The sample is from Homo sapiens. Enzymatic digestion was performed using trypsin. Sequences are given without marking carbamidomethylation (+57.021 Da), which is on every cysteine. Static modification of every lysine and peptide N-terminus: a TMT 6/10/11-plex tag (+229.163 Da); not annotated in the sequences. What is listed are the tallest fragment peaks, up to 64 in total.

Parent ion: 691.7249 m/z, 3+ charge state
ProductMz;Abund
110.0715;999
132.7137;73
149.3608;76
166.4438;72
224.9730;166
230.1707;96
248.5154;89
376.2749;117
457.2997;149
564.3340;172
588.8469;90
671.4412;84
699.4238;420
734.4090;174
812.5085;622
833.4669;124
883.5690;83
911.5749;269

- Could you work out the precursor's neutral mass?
  Multiplying (m/z − 1.00728) by 3 gives a neutral mass of 2072.153 Da.

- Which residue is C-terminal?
  Lysine, written K.

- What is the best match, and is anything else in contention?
  1) NIIELVHQVSM[+15.9949]GMK (confidence 95%)

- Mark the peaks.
  y1 +K = 376.2749, y3 +GM = 564.3340, b2 +NI = 457.2997, b4 +IE = 699.4238, b5 +L = 812.5085, b6 +V = 911.5749, b8++ +HQ = 588.8469, y5-CH4SO = 734.4090, imm. H = 110.0715, tag ion = 230.1707

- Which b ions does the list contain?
  b2, b4, b5, b6 and b8.